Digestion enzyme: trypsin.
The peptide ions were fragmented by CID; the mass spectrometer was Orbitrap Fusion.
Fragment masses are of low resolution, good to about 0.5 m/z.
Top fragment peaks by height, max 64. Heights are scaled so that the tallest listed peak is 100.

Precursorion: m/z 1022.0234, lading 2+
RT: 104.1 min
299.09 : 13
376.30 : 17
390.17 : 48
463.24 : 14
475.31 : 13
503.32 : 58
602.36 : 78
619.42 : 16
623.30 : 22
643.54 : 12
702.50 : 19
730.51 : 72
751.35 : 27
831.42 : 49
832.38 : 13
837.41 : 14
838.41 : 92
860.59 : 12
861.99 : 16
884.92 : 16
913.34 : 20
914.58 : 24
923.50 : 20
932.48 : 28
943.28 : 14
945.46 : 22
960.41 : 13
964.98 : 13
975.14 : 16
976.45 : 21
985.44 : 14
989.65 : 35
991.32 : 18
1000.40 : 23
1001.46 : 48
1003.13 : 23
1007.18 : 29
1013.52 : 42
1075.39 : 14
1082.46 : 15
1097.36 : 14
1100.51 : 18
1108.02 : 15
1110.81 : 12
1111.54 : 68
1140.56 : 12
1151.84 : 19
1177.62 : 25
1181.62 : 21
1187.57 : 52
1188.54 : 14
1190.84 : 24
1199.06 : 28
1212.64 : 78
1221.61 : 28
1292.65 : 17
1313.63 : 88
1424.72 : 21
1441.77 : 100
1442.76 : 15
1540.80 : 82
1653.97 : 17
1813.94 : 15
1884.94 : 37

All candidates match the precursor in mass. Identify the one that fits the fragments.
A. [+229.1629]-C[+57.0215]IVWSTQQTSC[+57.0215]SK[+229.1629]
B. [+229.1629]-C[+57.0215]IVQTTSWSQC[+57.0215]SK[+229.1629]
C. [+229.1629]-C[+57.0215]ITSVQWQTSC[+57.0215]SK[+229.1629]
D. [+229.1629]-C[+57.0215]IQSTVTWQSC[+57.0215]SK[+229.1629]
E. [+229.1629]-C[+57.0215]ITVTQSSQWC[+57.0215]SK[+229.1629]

(B)

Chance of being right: 99%
Labelled peaks: 376.30 y1, 390.17 b1, 463.24 y2, 475.31 a2, 503.32 b2, 602.36 b3, 623.30 y3, 702.50 a4, 730.51 b4, 751.35 y4, 831.42 b5, 832.38 b5 isotope, 838.41 y5, 914.58 b6-H2O, 932.48 b6, 1001.46 b7-H2O, 1111.54 y7, 1177.62 a8, 1187.57 b8-H2O, 1188.54 b8-H2O isotope, 1212.64 y8, 1292.65 b9, 1313.63 y9, 1424.72 y10-NH3, 1441.77 y10, 1442.76 y10 isotope, 1540.80 y11, 1653.97 y12